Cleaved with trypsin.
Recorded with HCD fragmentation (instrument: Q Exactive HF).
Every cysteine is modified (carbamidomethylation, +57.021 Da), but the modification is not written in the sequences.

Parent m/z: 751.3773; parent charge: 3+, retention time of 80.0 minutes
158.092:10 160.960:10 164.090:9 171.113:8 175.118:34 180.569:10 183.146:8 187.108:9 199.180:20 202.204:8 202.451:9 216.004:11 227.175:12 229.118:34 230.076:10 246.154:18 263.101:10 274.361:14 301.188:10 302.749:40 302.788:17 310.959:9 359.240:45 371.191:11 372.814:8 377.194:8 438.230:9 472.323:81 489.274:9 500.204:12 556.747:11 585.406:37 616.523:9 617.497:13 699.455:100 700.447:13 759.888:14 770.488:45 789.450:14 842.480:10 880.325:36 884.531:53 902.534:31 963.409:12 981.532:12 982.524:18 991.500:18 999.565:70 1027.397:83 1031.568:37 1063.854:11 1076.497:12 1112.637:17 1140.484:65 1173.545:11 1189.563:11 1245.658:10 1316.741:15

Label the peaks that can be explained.
158.092 y1-NH3 | 175.118 y1 | 199.180 int(LL-CO) | 227.175 int(LL) | 229.118 int(LD) | 230.076 int(DN) | 246.154 y2 | 263.101 int(FD) | 359.240 y3 | 472.323 y4 | 489.274 int(DFLL) | 585.406 y5 | 699.455 y6 | 770.488 y7 | 880.325 b7 | 884.531 y8 | 981.532 y9-H2O | 982.524 y9-NH3 | 999.565 y9 | 1027.397 b8 | 1112.637 y10 | 1140.484 b9 | 1189.563 b10-CH4SO

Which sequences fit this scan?
AM(+15.99)FDHFDFLLDNANILLAR (99%)

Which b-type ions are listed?
b7, b8 and b9.